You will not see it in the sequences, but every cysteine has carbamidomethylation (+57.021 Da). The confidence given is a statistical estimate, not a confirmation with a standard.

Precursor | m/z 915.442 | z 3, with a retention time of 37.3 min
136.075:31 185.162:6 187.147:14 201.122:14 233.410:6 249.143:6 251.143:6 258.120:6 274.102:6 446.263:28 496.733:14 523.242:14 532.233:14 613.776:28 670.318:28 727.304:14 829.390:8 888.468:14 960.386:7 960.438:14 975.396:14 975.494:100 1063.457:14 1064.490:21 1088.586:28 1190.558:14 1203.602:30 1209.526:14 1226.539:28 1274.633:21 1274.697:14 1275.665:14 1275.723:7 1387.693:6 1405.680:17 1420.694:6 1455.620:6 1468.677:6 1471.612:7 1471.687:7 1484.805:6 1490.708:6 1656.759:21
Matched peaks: 975.494 is y(9), 136.075 is Y immonium, 1203.602 is y(11), 446.263 is y(4), 613.776 is b(11) 2+, 670.318 is b(12) 2+, 1088.586 is y(10), 1226.539 is b(11), 1274.633 is y(12), 1656.759 is b(15), 1405.680 is y(13), 201.122 is internal IS, 496.733 is b(9) 2+, 523.242 is b(10)-H2O 2+, 532.233 is b(10) 2+, 888.468 is y(8), 1209.526 is b(11)-NH3, 258.120 is b(2)-H2O, 1387.693 is y(13)-H2O
Best candidate: QFSDSRGDVAYLMADISDVDLADIK, probable, 90%
Monoisotopic mass: 2743.3011 Da | Cleavages seen: 10 of 24 | Neutral mass: 2743.304 Da | Order not shown by the fragments: Q1-V9, D18-L21, A22-K25

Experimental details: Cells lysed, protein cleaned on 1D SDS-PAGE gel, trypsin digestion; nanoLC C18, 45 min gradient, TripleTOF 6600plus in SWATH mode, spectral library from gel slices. Recorded for this sample: organism: Schwanniomyces etchellsii; strain: CECT 11406; material: yeast cells. Protease: trypsin. What were the spectra measured on? TripleTOF 6600+.